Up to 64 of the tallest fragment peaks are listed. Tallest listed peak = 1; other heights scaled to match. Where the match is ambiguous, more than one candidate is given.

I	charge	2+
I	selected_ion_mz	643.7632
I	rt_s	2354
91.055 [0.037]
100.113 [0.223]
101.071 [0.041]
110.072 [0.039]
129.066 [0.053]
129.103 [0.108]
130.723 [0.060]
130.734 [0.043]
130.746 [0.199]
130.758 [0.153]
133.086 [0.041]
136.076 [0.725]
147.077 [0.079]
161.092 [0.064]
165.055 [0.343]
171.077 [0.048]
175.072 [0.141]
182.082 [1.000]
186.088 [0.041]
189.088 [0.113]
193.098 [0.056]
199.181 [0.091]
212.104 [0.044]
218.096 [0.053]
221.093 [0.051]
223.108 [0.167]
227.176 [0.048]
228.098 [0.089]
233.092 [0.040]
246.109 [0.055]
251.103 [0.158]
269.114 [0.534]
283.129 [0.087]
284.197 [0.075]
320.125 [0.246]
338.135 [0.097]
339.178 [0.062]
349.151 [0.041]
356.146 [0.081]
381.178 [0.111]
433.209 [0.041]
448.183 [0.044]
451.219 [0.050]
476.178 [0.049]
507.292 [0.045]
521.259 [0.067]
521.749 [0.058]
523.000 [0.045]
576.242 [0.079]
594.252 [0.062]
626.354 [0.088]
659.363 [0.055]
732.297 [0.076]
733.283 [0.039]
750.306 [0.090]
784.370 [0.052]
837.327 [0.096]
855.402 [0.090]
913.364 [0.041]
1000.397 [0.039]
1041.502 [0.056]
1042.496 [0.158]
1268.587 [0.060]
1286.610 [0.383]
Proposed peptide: TSGYGQSSYSSY
Posterior probability: 99%
Modifications: none | Chemical formula: C55H75N13O23 | Calculated monoisotopic mass: 1285.5099 Da | Error: +1.5 ppm | Intensity explained: 50% | Backbone bonds with an ion: 6 of 11 | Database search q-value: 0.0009 | Organism: Homo sapiens | Order not shown by the fragments: T1-S2, Y4-Q6, S7-Y9
Matched peaks: 182.082 is y1 +Y | 269.114 is y2 +S | 356.146 is y3 +S | 189.088 is b2 +TS | 246.109 is b3 +G | 594.252 is b6 +YGQ | 251.103 is y2-H2O | 338.135 is y3-H2O | 171.077 is b2-H2O | 228.098 is b3-H2O | 448.183 is b5-H2O | 576.242 is b6-H2O | 750.306 is b8-H2O | 913.364 is b9-H2O | 1000.397 is b10-H2O | 161.092 is a2 | 147.077 is SS-CO internal | 175.072 is SS internal | 186.088 is GQ internal | 193.098 is GY-CO internal | 221.093 is GY internal | 349.151 is YGQ internal | 101.071 is imm. Q | 136.076 is imm. Y

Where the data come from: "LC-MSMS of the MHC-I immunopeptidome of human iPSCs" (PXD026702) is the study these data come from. The sample is from Homo sapiens. Protease: none. Data were collected on Q Exactive HF.